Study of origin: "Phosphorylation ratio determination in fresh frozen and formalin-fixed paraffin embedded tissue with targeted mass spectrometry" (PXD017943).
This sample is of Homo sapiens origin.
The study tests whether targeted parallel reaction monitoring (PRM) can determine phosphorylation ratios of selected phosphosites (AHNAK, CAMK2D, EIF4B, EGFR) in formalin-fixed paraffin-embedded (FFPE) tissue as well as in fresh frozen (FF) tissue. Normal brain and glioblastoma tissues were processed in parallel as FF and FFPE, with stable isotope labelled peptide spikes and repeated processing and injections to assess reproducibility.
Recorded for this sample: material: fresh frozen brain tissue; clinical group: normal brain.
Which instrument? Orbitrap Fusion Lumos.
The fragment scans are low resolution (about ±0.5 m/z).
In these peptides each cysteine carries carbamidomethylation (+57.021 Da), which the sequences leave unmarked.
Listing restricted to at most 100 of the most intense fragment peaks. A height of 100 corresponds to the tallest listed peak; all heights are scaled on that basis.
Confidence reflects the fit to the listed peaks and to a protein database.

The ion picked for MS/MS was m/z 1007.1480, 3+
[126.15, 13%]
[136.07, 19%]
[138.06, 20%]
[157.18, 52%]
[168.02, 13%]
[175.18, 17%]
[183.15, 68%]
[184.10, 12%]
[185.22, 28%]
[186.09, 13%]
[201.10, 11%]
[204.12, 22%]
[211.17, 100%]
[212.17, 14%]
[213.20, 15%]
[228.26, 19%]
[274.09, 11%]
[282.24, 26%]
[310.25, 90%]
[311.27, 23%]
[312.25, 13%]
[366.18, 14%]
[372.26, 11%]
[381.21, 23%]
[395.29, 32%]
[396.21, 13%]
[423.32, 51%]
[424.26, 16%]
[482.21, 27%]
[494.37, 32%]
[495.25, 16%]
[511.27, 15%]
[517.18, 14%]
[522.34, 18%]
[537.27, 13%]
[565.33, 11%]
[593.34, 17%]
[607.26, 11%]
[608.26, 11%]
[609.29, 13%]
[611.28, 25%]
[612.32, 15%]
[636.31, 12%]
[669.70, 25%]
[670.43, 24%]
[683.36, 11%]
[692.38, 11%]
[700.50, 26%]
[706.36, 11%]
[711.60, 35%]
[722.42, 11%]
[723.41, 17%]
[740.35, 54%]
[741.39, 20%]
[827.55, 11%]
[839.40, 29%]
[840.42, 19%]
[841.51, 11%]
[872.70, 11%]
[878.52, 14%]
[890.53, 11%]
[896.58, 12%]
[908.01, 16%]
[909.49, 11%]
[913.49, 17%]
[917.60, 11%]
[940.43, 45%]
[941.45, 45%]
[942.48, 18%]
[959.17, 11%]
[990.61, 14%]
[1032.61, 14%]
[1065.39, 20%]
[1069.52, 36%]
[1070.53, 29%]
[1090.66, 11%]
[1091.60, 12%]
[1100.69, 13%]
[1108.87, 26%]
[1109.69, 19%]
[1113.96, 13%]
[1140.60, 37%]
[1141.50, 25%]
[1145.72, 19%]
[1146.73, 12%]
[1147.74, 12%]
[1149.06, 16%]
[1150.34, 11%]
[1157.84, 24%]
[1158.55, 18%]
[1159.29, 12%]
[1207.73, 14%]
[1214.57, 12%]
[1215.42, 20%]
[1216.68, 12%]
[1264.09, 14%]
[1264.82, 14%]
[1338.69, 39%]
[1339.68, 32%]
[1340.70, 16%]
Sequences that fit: {"AIPLVLVSGNHDIGNT(ph)PTAETVEEFCR": 0.98}
Mods: phosphorylation on T16
Formula: C127H204N35O46PS
Calculated monoisotopic mass: 3018.4158 Da
Precursor mass error: +2.1 ppm
Matched intensity: 30%
Protein match: Serine/threonine-protein phosphatase CPPED1 (CPPED1, Q9BRF8)
Neutral mass: 3018.422 Da
Peak assignments:
* 175.18 = y1
* 482.21 = y3
* 611.28 = y4
* 740.35 = y5
* 839.40 = y6
* 940.43 = y7
* 1069.52 = y8
* 1338.69 = y11
* 1113.96 = y19²⁺
* 185.22 = b2
* 282.24 = b3
* 395.29 = b4
* 494.37 = b5
* 1216.68 = b12
* 711.60 = y12-H3PO4²⁺
* 157.18 = a2 or y1-H2O
* 1140.60 = y9 or b22²⁺
* 741.39 = y5 M+1
* 840.42 = y6 M+1
* 1070.53 = y8 M+1
* 1339.68 = y11 M+1